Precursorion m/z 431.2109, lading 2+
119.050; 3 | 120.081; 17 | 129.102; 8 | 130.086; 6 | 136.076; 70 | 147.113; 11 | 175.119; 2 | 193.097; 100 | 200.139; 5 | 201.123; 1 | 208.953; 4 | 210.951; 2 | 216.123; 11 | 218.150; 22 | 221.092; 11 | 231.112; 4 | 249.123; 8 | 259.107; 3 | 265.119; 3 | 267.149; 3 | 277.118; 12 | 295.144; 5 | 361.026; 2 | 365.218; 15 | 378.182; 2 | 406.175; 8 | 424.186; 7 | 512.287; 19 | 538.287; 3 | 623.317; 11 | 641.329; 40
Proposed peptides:
1. GYEFFAK: 0.99
PTMs: none; Chemical formula: C43H56N8O11; Monoisotopic mass: 860.4069 Da; Precursor error: +0.5 ppm; Matched intensity: 92%; Order taken from the database: G1-Y2
Annotation:
119.050; 3 [?] | 120.081; 17 [Imm-F] | 129.102; 8 [y1-H2O+] | 130.086; 6 [y1-NH3+] | 136.076; 70 [Imm-Y] | 147.113; 11 [y1+] | 175.119; 2 [?] | 193.097; 100 [a2+] | 200.139; 5 [y2-H2O+] | 201.123; 1 [y2-NH3+] | 208.953; 4 [?] | 210.951; 2 [?] | 216.123; 11 [?] | 218.150; 22 [y2+] | 221.092; 11 [b2+] | 231.112; 4 [?] | 249.123; 8 [internal-EF-CO] | 259.107; 3 [internal-EF-H2O] | 265.119; 3 [?] | 267.149; 3 [internal-FF-CO] | 277.118; 12 [internal-EF] | 295.144; 5 [internal-FF] | 361.026; 2 [?] | 365.218; 15 [y3+] | 378.182; 2 [?] | 406.175; 8 [internal-EFF-H2O] | 424.186; 7 [internal-EFF] | 512.287; 19 [y4+] | 538.287; 3 [?] | 623.317; 11 [y5-H2O+] | 641.329; 40 [y5+]

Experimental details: Derived from Homo sapiens. Spectra were acquired by HCD fragmentation.